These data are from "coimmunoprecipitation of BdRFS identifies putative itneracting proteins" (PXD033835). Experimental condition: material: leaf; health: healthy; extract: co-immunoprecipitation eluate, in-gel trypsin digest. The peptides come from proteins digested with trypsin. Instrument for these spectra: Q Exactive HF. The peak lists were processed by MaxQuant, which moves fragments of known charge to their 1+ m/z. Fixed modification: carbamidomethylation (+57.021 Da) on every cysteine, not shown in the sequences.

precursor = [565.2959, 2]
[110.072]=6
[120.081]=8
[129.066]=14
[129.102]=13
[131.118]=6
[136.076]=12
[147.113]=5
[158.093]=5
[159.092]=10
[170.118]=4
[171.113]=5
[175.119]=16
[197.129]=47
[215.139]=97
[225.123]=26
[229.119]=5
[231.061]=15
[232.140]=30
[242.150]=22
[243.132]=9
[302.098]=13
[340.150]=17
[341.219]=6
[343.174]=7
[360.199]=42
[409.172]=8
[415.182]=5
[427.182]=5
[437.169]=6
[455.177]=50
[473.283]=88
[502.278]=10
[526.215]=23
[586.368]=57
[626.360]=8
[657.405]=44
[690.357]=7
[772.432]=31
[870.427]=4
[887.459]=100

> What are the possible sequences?
EIDDALLQGR (confidence 99%)

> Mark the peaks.
158.09	y1-NH3
175.12	y1
215.14	a2
225.12	b2-H2O
229.12	ID internal
231.06	DD internal
232.14	y2
242.15	LQ internal
243.13	b2
302.10	DDA internal
340.15	b3-H2O
343.17	y3-NH3
360.20	y3
415.18	IDDA internal
455.18	b4-H2O
473.28	y4
526.22	b5-H2O
586.37	y5
657.41	y6
772.43	y7
870.43	y8-NH3
887.46	y8

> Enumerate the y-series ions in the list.
y1, y2, y3, y4, y5, y6, y7 and y8.